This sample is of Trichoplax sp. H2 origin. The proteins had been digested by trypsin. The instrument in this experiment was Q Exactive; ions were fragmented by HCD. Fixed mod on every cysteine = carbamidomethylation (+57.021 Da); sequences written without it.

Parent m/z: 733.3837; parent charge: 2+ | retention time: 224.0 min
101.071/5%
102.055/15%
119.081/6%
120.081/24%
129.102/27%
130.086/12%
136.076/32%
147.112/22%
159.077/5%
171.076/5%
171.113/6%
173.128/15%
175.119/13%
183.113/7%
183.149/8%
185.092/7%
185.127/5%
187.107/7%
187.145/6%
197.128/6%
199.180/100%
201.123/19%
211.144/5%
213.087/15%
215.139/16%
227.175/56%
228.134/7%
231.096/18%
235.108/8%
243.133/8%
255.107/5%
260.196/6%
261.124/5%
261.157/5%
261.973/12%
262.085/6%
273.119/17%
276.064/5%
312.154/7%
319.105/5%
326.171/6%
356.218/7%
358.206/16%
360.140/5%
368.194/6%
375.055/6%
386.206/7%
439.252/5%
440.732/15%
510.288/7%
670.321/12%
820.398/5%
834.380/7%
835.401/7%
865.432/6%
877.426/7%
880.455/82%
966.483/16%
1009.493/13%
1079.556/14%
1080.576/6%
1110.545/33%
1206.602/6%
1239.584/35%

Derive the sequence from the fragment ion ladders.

The precursor has m/z 733.3837 and charge 2+, which gives a neutral mass of 1464.753 Da.

y ions read from the C-terminal end; the starting point is water plus a proton (19.018):
y1 147.112: +128.094 = K
y2 260.196: +113.084 = L/I
y4 510.288: +250.092 = perhaps S + Y (order unknown)
y5 670.321: +160.033 = C(+57.02)
y7 880.455: +210.134 = perhaps L/I + P (order unknown)
y8 1009.493: +129.038 = E
y9 1110.545: +101.052 = T
y10 1239.584: +129.039 = E
MH+ exceeds the last y ion by 226.18, corresponding to tentatively L/I + L/I

b fragments, read from the N-terminus, starting with one proton (1.007):
b2 227.175: +226.168 = tentatively L/I + L/I
b3 356.218: +129.043 = E

These singly charged ions give only part of the sequence: <226.168>ETE<210.134>C<250.092>LK. L = Leu or Ile.

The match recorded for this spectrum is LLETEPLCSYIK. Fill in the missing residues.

- LL: calculated 226.168, observed 226.168
- PL: calculated 210.137, observed 210.134
- SY: calculated 250.095, observed 250.092
Peptide mass: 1464.753 Da (calculated).

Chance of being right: 99%
Peak identities: 102.055 (immonium E) | 129.102 (y1-H2O) | 130.086 (y1-NH3) | 136.076 (immonium Y) | 147.112 (y1) | 183.149 (int. PL-CO) | 199.180 (a2) | 211.144 (int. PL) | 213.087 (int. ET-H2O) | 215.139 (int. LE-CO) | 227.175 (b2) | 231.096 (int. ET) | 243.133 (int. LE) | 260.196 (y2) | 356.218 (b3) | 360.140 (int. ETE) | 439.252 (b4-H2O) | 440.732 (y7²⁺) | 510.288 (y4) | 670.321 (y5) | 880.455 (y7) | 1009.493 (y8) | 1110.545 (y9) | 1239.584 (y10)